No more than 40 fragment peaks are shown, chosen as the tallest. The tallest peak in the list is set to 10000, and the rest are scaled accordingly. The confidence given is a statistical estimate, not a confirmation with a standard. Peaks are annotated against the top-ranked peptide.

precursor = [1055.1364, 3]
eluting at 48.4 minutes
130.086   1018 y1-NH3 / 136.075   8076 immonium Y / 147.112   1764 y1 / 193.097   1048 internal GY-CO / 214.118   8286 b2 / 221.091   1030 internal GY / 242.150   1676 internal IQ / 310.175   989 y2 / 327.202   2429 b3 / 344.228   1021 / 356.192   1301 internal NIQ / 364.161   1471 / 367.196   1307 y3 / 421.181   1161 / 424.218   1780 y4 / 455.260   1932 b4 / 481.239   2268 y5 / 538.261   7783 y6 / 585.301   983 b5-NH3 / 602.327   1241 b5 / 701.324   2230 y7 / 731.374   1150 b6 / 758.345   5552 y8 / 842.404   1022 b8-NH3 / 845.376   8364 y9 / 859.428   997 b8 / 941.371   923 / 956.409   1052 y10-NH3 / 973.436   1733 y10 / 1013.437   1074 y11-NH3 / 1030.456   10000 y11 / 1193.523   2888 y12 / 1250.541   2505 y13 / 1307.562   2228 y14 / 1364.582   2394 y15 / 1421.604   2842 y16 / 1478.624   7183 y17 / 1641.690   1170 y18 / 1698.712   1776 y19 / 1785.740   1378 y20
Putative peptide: VNIQFEGAGGGYGQSGYGGGGGYGQSGYGGGGYK (probable, 90%)
Elemental formula: C138H191N39O48
Mass error: +5.4 ppm
Explained intensity: 96%
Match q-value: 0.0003
Measured neutral mass: 3162.387 Da

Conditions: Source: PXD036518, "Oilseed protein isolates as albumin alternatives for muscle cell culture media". Recorded for this sample: organism: Brassica napus; material: rapeseed protein isolate; extract: alkaline extraction, acid precipitation, soluble at pH 7.2, ultrafiltration 3 kDa. Digestion of the proteins employed trypsin. The spectra come from Orbitrap Exploris 480, and fragmentation was by HCD.